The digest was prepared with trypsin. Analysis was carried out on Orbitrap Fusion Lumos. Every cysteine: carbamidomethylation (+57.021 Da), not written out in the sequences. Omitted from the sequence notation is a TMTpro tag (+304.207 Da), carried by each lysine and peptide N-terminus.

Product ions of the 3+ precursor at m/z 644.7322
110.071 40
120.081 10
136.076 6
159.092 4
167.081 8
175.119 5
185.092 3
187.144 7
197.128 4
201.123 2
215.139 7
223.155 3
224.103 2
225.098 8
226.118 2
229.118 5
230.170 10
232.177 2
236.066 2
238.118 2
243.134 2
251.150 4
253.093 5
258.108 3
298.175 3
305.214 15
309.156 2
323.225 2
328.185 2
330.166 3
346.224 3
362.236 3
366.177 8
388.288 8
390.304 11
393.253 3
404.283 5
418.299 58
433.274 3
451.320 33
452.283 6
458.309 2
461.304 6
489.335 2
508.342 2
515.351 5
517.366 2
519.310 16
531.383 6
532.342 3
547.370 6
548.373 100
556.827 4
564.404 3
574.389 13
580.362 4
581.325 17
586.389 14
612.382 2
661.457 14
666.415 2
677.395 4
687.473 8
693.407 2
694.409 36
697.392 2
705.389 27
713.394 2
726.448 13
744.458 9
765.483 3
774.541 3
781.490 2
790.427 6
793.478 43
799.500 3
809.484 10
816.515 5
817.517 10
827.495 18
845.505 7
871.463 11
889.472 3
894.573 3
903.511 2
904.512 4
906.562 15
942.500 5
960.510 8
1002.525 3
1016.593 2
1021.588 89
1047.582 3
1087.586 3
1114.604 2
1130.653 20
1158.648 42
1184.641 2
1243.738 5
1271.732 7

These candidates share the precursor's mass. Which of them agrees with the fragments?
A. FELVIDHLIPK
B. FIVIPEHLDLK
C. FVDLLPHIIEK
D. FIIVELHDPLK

The answer is A. b and y ion matches: 12 for A, 3 for B, 3 for C and 6 for D.

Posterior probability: 99%
Peak labels:
451.320  y1 +K
548.373  y2 +P
661.457  y3 +I
774.541  y4 +L
452.283  b1 +F
581.325  b2 +E
694.409  b3 +L
793.478  b4 +V
906.562  b5 +I
1021.588  b6 +D
1158.648  b7 +H
1271.732  b8 +L
894.573  y5-NH3
666.415  a3
765.483  a4
1130.653  a7
1243.738  a8
201.123  internal ID-CO
215.139  internal EL-CO
223.155  internal HL-CO
225.098  internal DH-CO
229.118  internal ID
243.134  internal EL
251.150  internal HL
253.093  internal DH
328.185  internal VID
366.177  internal IDH
110.071  immonium H
120.081  immonium F
305.214  whole tag